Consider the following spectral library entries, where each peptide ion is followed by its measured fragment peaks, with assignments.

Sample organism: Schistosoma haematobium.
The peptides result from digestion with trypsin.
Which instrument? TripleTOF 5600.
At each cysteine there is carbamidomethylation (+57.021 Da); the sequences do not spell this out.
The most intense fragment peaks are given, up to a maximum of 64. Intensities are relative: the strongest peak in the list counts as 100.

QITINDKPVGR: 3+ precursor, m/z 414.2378
[
101.071 / 1.18 (a1)
129.065 / 2.69
129.101 / 8.47
169.133 / 2.69 (PV-CO internal)
175.119 / 1.25 (y1)
187.143 / 9.25 (IT-CO internal)
196.144 / 3.75
197.126 / 13.39 (PV internal)
209.093 / 1.12
214.154 / 6.88 (a2)
214.633 / 3.72 (y4^2)
215.137 / 4.37 (IT internal)
224.138 / 3.51 (b2-H2O)
225.122 / 2.91 (b2-NH3)
226.118 / 5.08
230.074 / 1.18
232.140 / 3.77 (y2)
242.149 / 1.97 (b2)
244.129 / 2.78 (DK internal)
281.160 / 1.43
323.134 / 5.82
324.120 / 1.21
325.187 / 5.69 (b3-H2O)
326.172 / 8.05 (b3-NH3)
331.210 / 6.60 (y3)
341.147 / 2.03
358.172 / 2.41 (NDK internal)
368.230 / 1.12
393.247 / 2.17
394.245 / 1.93
410.250 / 1.51 (y4-H2O)
411.236 / 3.45 (y4-NH3)
411.263 / 3.65
420.262 / 1.41
421.246 / 2.91
428.263 / 71.53 (y4)
436.222 / 1.17
438.272 / 3.65 (b4-H2O)
439.255 / 2.69 (b4-NH3)
444.211 / 1.80 (TIND internal)
552.316 / 5.77 (b5-H2O)
556.356 / 2.80 (y5)
556.358 / 13.29
650.317 / 2.21
667.344 / 12.66 (b6-H2O)
671.385 / 9.70 (y6)
760.402 / 2.34
768.403 / 3.68 (y7-NH3)
768.405 / 4.22
778.417 / 1.19
785.427 / 36.30 (y7)
785.430 / 18.38
795.438 / 2.14 (b7-H2O)
796.416 / 1.25
796.423 / 1.21 (b7-NH3)
898.511 / 17.17 (y8)
981.550 / 2.22 (y9-H2O)
999.561 / 55.26 (y9)
1112.644 / 3.93 (y10)
1205.668 / 5.20
1218.811 / 1.42
1222.692 / 100.00
1223.679 / 12.07
1240.704 / 67.14 (parent)
]
How sure: 0.99

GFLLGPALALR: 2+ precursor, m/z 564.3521
[
120.080 / 6.02 (immonium F)
136.074 / 1.58
169.095 / 1.04 (PA internal)
175.118 / 3.45 (y1)
177.101 / 6.56 (a2)
199.181 / 1.69 (LL-CO internal)
205.096 / 12.01 (b2)
226.117 / 2.30 (GPA internal)
227.175 / 2.39 (LL internal)
228.133 / 1.09
233.165 / 1.10
246.125 / 2.95
262.116 / 2.16
263.138 / 3.02
271.176 / 1.67 (y2-NH3)
273.160 / 3.68
274.121 / 1.15
282.182 / 2.07 (PAL internal)
284.197 / 1.22 (LLG internal)
288.201 / 2.04 (y2)
290.183 / 1.05 (a3)
311.206 / 2.34
318.181 / 30.54 (b3)
330.180 / 1.25
339.202 / 1.31 (LGPA internal)
342.208 / 1.10 (y3-NH3)
347.211 / 3.84
353.216 / 1.49 (PALA internal)
359.240 / 3.05 (y3)
365.219 / 1.03
375.202 / 5.20
386.247 / 1.05
403.271 / 1.98 (a4)
410.241 / 1.55
431.267 / 4.45 (b4)
443.270 / 1.47
460.292 / 3.90 (a5)
472.324 / 3.18 (y4)
488.288 / 3.35 (b5)
543.355 / 2.43 (y5)
543.374 / 1.86
623.378 / 1.15
623.396 / 1.10 (y6-NH3)
640.381 / 2.56
640.415 / 2.98 (y6)
640.417 / 44.58
680.396 / 1.02
680.419 / 2.64 (y7-NH3)
697.438 / 100.00 (y7)
699.459 / 2.91
810.526 / 46.02 (y8)
811.478 / 1.24
812.502 / 1.36
842.468 / 1.19
855.546 / 3.20
923.570 / 1.11
923.610 / 10.46 (y9)
924.632 / 1.81
1109.685 / 1.73
1127.681 / 2.66
1128.606 / 1.65
]
How sure: 0.99

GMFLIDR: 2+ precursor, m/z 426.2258
[
84.083 / 3.29
86.097 / 9.48 (immonium L/I)
112.088 / 2.71 (immonium R-NH3)
113.071 / 30.26
116.070 / 2.71
120.082 / 37.14 (immonium F)
121.083 / 2.09 (immonium F+i)
129.106 / 2.38
136.077 / 2.71
158.093 / 4.52 (y1-NH3)
161.075 / 16.27 (a2)
175.120 / 21.24 (y1)
189.070 / 11.74 (b2)
199.179 / 3.29
216.138 / 2.26
229.128 / 3.17
233.167 / 14.46 (FL-CO internal)
243.138 / 2.26
244.141 / 2.71
249.123 / 3.61
251.106 / 4.07
251.124 / 4.19
258.149 / 2.71
260.207 / 2.26
261.161 / 13.23 (FL internal)
273.121 / 8.58 (y2-NH3)
277.115 / 2.27
279.107 / 3.16
290.148 / 9.95 (y2)
291.117 / 4.97
314.211 / 2.26
336.135 / 8.58
347.236 / 2.06
386.212 / 4.98
401.207 / 2.27
403.232 / 56.68 (y3)
403.271 / 3.16
409.149 / 2.43
421.227 / 3.61
460.312 / 3.61
461.309 / 3.16
499.286 / 2.26 (y4-NH3)
510.264 / 1.60
516.317 / 62.68 (y4)
517.293 / 1.82
522.310 / 1.48
562.305 / 2.39 (b5)
573.392 / 5.42
574.415 / 3.28
623.346 / 1.48
646.342 / 1.81
663.385 / 100.00 (y5)
664.428 / 2.26
671.306 / 4.07
703.444 / 2.26
756.421 / 1.82
851.562 / 3.74
]
How sure: 0.99

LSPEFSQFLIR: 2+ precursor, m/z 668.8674
[
120.079 / 7.83 (immonium F)
129.101 / 3.68
136.074 / 5.22
147.111 / 2.84
155.118 / 4.70
173.127 / 6.08 (a2)
175.117 / 8.06 (y1)
199.106 / 14.72 (PE-CO internal)
201.124 / 5.20 (b2)
203.121 / 5.54
216.096 / 4.74 (SQ internal)
227.101 / 31.08 (PE internal)
227.174 / 3.59 (LI internal)
229.117 / 3.68
231.115 / 6.06
233.164 / 3.24
249.123 / 2.71
271.178 / 3.28 (y2-NH3)
288.202 / 6.54 (y2)
314.135 / 5.26 (SPE internal)
346.143 / 2.91
363.169 / 6.87 (FSQ internal)
374.175 / 10.75
394.185 / 2.88
401.285 / 7.24 (y3)
441.218 / 3.24
443.192 / 3.51
461.201 / 3.76 (SPEF internal)
548.359 / 13.24 (y4)
589.262 / 3.38 (PEFSQ internal)
589.314 / 3.41
612.339 / 2.80
664.370 / 2.80
676.409 / 11.83 (y5)
702.401 / 3.05
713.431 / 2.88
736.339 / 2.71
763.444 / 51.81 (y6)
764.427 / 6.30
764.477 / 7.21
832.359 / 8.90
850.427 / 3.05
910.469 / 7.46
910.521 / 97.27 (y7)
911.502 / 17.65
945.448 / 4.76
1022.518 / 2.99 (y8-NH3)
1022.557 / 4.61
1039.562 / 58.84 (y8)
1040.530 / 6.34
1040.613 / 3.49
1049.544 / 2.87 (b9)
1108.506 / 10.86
1118.609 / 5.51 (y9-H2O)
1136.579 / 3.42
1136.613 / 100.00 (y9)
1136.623 / 39.67
1137.597 / 14.20
1223.637 / 3.05 (y10)
1224.633 / 4.66
1233.641 / 3.07
1318.716 / 4.07
1335.668 / 2.92
1338.663 / 4.16
]
How sure: 0.99